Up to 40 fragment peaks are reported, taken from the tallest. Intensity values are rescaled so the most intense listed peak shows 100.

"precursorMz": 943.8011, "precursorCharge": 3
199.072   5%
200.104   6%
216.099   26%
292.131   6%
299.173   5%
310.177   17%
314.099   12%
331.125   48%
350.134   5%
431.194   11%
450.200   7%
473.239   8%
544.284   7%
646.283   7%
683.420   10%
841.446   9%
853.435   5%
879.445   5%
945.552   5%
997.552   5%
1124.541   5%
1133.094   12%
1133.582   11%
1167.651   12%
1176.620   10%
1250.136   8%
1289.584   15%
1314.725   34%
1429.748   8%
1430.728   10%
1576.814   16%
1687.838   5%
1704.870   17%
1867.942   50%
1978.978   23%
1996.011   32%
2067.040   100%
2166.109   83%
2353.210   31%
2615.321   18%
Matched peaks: y2 at 310.177, y3 at 473.239, y4 at 544.284, y7 at 841.446, y8 at 997.552, y10 at 1167.651, y11 at 1314.725, y12 at 1429.748, y13 at 1576.814, y14 at 1704.870, y15 at 1867.942, y16 at 1996.011, y17 at 2067.040, y18 at 2166.109, y19++ at 1133.094, y20++ at 1176.620, y21++ at 1250.136, b2 at 216.099, b3 at 331.125, y14-NH3 at 1687.838, y16-NH3 at 1978.978, b2-NH3 at 199.072, b3-NH3 at 314.099, b6-H2O at 646.283, internal AQ at 200.104, internal QY at 292.131, internal VAQ at 299.173, internal DFS at 350.134
Proposed peptide: SQDFSVVAQYQFDFGLRPSIAYYK
Confidence in the match: secure, 99%
Competing matches: none
Modifications: none
Formula: C133H189N31O38
Error: +0.2 ppm
Observed mass: 2828.381 Da
Residues the ladder does not order: S1-Q2, G15-L16, P18-I20, Y23-K24

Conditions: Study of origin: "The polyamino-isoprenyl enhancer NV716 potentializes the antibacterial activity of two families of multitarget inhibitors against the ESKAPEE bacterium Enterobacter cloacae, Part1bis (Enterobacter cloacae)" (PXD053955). Sample source (organism): Enterobacter cloacae. Recorded for this sample: strain: ATCC 23355; material: cell lysate; extract: streptavidin enrichment of click-labelled proteins. Digestion was done with trypsin. MS/MS acquired on Q Exactive Plus. Where isotope peaks gave a fragment's charge, it was converted to its singly charged m/z.